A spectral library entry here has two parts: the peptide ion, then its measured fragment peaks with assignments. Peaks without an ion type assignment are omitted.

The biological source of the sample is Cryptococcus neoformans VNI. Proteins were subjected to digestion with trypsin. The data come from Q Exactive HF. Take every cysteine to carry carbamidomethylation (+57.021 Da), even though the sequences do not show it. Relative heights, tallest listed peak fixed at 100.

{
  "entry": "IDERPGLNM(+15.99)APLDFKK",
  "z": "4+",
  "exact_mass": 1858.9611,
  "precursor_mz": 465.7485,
  "data": {"747.4399": [14, "y6"], "668.3397": [2, "b6"], "650.3881": [3, "y5"], "601.3359": [2, "int PLDFK"], "537.3036": [4, "y4"], "521.7526": [5, "b9^2+"], "448.2349": [9, "b8^2+"], "422.2767": [3, "y3"], "401.1777": [3, "int DER"], "374.2239": [7, "y6^2+"], "326.1712": [3, "int PLD"], "275.2077": [2, "y2"], "262.0857": [1, "int NM(+15.99)"], "229.1184": [6, "b2"], "211.6420": [2, "y3^2+"], "201.1234": [7, "a2"], "171.1130": [3, "int GL"], "147.1129": [6, "y1"], "143.1181": [3, "int GL-CO"], "130.0864": [2, "y1-NH3"], "129.1024": [11, "y1-H2O"], "120.0811": [4, "Imm-F"], "102.0553": [2, "Imm-E"], "88.0399": [1, "Imm-D"], "87.0559": [3, "Imm-N"], "86.0970": [100, "Imm-L/I"], "84.0813": [4, "Imm-K-NH3"], "84.0451": [2, "Imm-E-H2O"], "74.0607": [6, "y1^2+"], "70.0658": [16, "Imm-P"]}
}
Estimated confidence: confident, 99%

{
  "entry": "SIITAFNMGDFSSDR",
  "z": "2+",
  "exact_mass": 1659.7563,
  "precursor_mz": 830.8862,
  "data": {"783.3261": [7, "y7"], "726.3053": [7, "y6"], "611.2804": [10, "y5"], "486.2914": [12, "b5"], "468.2807": [24, "b5-H2O"], "464.2085": [10, "y4"], "415.2545": [18, "b4"], "397.2437": [13, "b4-H2O"], "377.1758": [7, "y3"], "314.2069": [19, "b3"], "215.1388": [17, "int IT"], "201.1234": [72, "b2"], "197.1286": [7, "int IT-H2O"], "187.1442": [8, "int IT-CO"], "175.1189": [16, "y1"], "173.1286": [28, "a2"], "173.0921": [6, "int TA"], "120.0811": [10, "Imm-F"], "86.0970": [100, "Imm-L/I"]}
}
Estimated confidence: confident, 99%